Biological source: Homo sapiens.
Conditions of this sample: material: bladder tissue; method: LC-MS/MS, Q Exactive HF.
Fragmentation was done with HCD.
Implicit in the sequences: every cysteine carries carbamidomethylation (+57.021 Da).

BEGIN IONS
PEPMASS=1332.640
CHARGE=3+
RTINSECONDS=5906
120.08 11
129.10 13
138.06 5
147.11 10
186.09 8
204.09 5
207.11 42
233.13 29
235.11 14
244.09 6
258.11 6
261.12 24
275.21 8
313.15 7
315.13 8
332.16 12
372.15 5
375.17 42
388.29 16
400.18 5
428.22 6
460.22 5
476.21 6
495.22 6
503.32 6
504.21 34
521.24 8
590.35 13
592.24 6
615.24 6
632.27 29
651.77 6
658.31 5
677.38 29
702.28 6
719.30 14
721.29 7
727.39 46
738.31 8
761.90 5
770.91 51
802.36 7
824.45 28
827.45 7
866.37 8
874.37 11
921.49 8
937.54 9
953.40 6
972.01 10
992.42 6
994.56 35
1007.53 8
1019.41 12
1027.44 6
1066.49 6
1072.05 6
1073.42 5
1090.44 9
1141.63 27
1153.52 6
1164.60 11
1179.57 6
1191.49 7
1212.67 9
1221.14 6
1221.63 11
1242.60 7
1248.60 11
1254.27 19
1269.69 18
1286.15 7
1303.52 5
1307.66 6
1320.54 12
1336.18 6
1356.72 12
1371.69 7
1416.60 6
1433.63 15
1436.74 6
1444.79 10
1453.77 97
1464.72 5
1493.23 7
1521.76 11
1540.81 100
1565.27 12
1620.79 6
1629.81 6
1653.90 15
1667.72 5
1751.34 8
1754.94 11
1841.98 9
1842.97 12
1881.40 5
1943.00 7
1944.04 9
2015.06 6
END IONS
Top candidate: SFPYNEQSGGGEATELGQEATSTISPSGAFGLFSSDLKK at M+1
Assignment confidence: 90%
Not ruled out: none
Modified residues: none; Chemical formula: C174H264N44O64; Theoretical neutral mass: 3993.8756 Da; Matched intensity: 80%; Backbone bonds with an ion: 33 of 38; Protein match: AP-3 complex subunit beta-1 (AP3B1, O00203); Residues: 5-43; Precursor neutral mass: 3994.898 Da (M+1 peak)
Peak assignments: 120.08 is F immonium, 129.10 is y1-H2O, 147.11 is y1, 186.09 is internal-GQ, 207.11 is a2, 233.13 is internal-PY-CO, 235.11 is b2, 244.09 is internal-NE, 258.11 is internal-EQ, 261.12 is internal-PY, 275.21 is y2, 313.15 is internal-PSGA, 315.13 is internal-GQE, 332.16 is b3, 372.15 is internal-NEQ, 375.17 is internal-PYN, 388.29 is y3, 428.22 is internal-ELGQ, 460.22 is internal-PSGAF, 495.22 is b4, 503.32 is y4, 504.21 is internal-PYNE, 590.35 is y5, 592.24 is b5-NH3, 632.27 is internal-PYNEQ, 677.38 is y6, 719.30 is internal-PYNEQS, 721.29 is b6-NH3, 727.39 is y14 2+, 738.31 is b6, 761.90 is y15-H2O 2+, 770.91 is y15 2+, 824.45 is y7, 827.45 is y16 2+, 866.37 is b7, 921.49 is y18 2+, 937.54 is y8, 953.40 is b8, 972.01 is y19 2+, 992.42 is b9-H2O, 994.56 is y9, 1007.53 is y20 2+, 1072.05 is y21 2+, 1141.63 is y10, 1164.60 is y23 2+, 1212.67 is y11, 1221.14 is y24 2+, 1221.63 is y24 2+ 13C, 1254.27 is y37 3+, 1269.69 is y12, 1336.18 is y26 2+, 1356.72 is y13, 1371.69 is y27 2+, 1436.74 is y14-NH3, 1453.77 is y14, 1464.72 is y29 2+, 1493.23 is y30 2+, 1521.76 is y31 2+, 1540.81 is y15, 1565.27 is y32 2+, 1620.79 is y33-NH3 2+, 1653.90 is y16, 1667.72 is b16, 1754.94 is y17, 1841.98 is y18